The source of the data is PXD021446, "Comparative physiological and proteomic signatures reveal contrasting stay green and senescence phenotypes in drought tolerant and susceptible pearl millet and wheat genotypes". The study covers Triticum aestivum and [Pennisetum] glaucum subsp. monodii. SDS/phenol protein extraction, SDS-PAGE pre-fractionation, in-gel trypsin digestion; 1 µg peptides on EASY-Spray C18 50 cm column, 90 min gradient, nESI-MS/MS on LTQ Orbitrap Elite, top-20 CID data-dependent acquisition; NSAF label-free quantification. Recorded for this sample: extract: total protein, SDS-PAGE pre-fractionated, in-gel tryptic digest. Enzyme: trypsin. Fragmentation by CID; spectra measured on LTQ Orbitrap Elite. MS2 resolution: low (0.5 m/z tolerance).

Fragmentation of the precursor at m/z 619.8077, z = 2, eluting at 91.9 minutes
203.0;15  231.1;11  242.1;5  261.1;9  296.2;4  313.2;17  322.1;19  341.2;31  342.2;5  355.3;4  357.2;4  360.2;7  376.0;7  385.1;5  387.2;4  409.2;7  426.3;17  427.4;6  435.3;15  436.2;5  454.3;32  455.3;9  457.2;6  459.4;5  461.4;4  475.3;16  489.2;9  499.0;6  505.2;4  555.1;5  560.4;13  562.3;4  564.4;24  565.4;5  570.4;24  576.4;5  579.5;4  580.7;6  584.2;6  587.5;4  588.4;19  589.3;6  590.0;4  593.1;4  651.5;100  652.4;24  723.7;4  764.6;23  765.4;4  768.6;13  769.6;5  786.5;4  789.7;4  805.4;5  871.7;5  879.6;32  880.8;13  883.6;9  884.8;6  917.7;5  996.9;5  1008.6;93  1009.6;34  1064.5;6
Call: VMEDISEIFR
Assignment confidence: almost certain, 99%
Modified residues: none | Formula: C54H87N13O18S | Calculated monoisotopic mass: 1237.6013 Da | Share of listed intensity explained: 62% | Cleavages seen: 8 of 9 | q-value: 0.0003 | Neutral mass: 1237.601 Da
Assigned peaks:
* 203.0 = a_2+
* 231.1 = b_2+
* 322.1 = y_2+
* 360.2 = b_3+
* 435.3 = y_3+
* 436.2 = y_3+ 13C
* 457.2 = b_4-H2O+
* 475.3 = b_4+
* 560.4 = a_5+
* 564.4 = y_4+
* 565.4 = y_4+ 13C
* 570.4 = b_5-H2O+ or y_9++
* 588.4 = b_5+
* 589.3 = b_5+ 13C
* 651.5 = y_5+
* 652.4 = y_5+ 13C
* 764.6 = y_6+
* 765.4 = y_6+ 13C
* 786.5 = b_7-H2O+
* 879.6 = y_7+
* 1008.6 = y_8+
* 1009.6 = y_8+ 13C
* 1064.5 = b_9+